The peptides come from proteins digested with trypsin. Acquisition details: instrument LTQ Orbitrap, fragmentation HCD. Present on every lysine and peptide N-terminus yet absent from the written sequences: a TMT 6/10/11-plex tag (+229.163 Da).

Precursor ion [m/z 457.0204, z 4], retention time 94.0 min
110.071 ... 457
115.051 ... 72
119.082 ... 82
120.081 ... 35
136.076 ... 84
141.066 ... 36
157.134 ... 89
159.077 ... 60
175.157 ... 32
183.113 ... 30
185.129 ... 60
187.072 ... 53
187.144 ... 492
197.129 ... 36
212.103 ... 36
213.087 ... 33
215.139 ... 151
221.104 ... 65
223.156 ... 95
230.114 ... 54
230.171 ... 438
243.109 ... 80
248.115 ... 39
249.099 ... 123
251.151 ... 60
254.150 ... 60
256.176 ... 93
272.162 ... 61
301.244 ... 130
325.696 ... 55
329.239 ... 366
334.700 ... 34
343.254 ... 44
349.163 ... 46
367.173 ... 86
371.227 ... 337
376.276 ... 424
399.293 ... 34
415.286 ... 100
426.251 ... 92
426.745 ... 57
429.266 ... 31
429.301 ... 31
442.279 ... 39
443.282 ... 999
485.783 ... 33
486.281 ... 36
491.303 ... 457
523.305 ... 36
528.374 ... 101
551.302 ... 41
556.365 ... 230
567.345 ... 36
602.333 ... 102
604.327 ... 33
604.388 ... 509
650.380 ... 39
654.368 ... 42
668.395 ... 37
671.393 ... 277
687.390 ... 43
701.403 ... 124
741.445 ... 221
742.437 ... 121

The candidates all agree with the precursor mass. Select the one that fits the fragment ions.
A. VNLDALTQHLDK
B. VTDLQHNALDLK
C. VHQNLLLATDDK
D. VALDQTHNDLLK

Option A: VNLDALTQHLDK.

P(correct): 99%
What each peak is:
110.071	imm. H
157.134	int. AL-CO
159.077	int. DA-CO
185.129	int. AL
187.072	int. DA
187.144	int. LT-CO
197.129	int. LT-H2O
212.103	int. TQ-H2O
215.139	int. LT
223.156	int. HL-CO
230.114	int. TQ
230.171	whole tag
251.151	int. HL
301.244	a1+
329.239	b1+
349.163	int. TQH-H2O
367.173	int. TQH
371.227	y4++
376.276	y1+
415.286	a2+
426.251	b2-NH3+
426.745	y5-NH3++
443.282	b2+
485.783	y6++
486.281	y6++ M+1
491.303	y2+
528.374	a3+
556.365	b3+
602.333	b9-H2O++
604.388	y3+
654.368	b4-NH3+
671.393	b4+
741.445	y4+
742.437	b5+